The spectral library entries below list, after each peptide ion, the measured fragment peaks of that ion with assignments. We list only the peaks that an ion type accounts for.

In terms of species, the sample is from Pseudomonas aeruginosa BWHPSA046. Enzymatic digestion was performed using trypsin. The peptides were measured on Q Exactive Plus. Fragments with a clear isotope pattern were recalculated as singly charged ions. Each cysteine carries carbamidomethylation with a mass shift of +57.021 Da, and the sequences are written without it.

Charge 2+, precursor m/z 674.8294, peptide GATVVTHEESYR
```text
175.12; 674 (y1)
212.10; 552 (b3-H2O)
230.11; 232 (b3)
311.17; 319 (b4-H2O)
329.18; 178 (b4)
560.28; 238 (y9^2)
683.30; 277 (y5)
820.36; 428 (y6)
921.41; 1000 (y7)
1020.48; 585 (y8)
```
Confidence: high

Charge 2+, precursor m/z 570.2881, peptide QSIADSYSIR
```text
84.04; 122 (immonium Q-NH3)
86.10; 1000 (immonium L/I)
101.07; 122 (a1)
112.09; 24 (immonium R-NH3)
136.08; 245 (immonium Y)
157.13; 208 (internal IA-CO)
158.09; 31 (y1-NH3)
173.13; 37 (internal SI-CO)
175.12; 221 (y1)
183.11; 29 (internal SI-H2O)
185.13; 84 (internal IA)
188.10; 51 (a2)
198.09; 246 (b2-H2O)
199.07; 50 (b2-NH3)
201.12; 47 (internal SI)
216.10; 109 (b2)
288.20; 49 (y2)
311.17; 91 (b3-H2O)
312.15; 125 (b3-NH3)
329.18; 33 (b3)
375.23; 96 (y3)
382.21; 34 (b4-H2O)
383.19; 56 (b4-NH3)
497.23; 84 (b5-H2O)
538.30; 107 (y4)
625.33; 500 (y5)
722.34; 49 (y6-H2O)
740.36; 519 (y6)
811.39; 729 (y7)
924.48; 316 (y8)
1011.50; 119 (y9)
```
Confidence: high

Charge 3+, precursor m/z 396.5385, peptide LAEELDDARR
```text
84.05; 91 (immonium E-H2O)
86.10; 1000 (immonium L/I)
88.04; 26 (immonium D)
102.06; 84 (immonium E)
157.13; 170 (a2)
175.12; 207 (y1)
185.13; 82 (b2)
201.09; 29 (internal AE)
201.63; 134 (y3^2)
493.24; 33 (y8-H2O^2)
493.74; 35 (y8-H2O^2 M+1)
517.29; 146 (y4)
745.40; 127 (y6)
874.44; 139 (y7)
1003.48; 298 (y8)
1074.52; 720 (y9)
```
Confidence: high

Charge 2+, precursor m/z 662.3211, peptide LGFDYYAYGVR
```text
120.08; 1000 (immonium F)
136.08; 756 (immonium Y)
143.12; 193 (a2)
158.09; 66 (y1-NH3)
171.11; 175 (b2)
175.12; 328 (y1)
263.10; 89 (internal FD)
274.19; 164 (y2)
279.10; 55 (internal DY)
320.13; 76 (internal GFD)
327.13; 61 (internal YY)
331.21; 209 (y3)
433.21; 66 (b4)
494.27; 183 (y4)
565.31; 399 (y5)
728.37; 706 (y6)
891.43; 648 (y7)
1006.46; 622 (y8)
1153.53; 186 (y9)
1210.55; 505 (y10)
```
Confidence: high

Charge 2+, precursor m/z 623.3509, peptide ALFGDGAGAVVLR
```text
86.10; 801 (immonium L/I)
101.07; 45 (internal GA-CO)
120.08; 1000 (immonium F)
129.07; 62 (internal GA)
157.13; 508 (a2)
175.12; 169 (y1)
177.10; 78 (internal FG-CO)
185.13; 334 (b2)
205.10; 94 (internal FG)
288.20; 41 (y2)
320.12; 90 (internal FGD)
387.27; 63 (y3)
486.34; 101 (y4)
522.28; 49 (y11-H2O^2)
557.37; 68 (y5)
614.40; 462 (y6)
685.43; 128 (y7)
742.46; 509 (y8)
857.48; 278 (y9)
914.50; 797 (y10)
1061.57; 455 (y11)
```
Confidence: high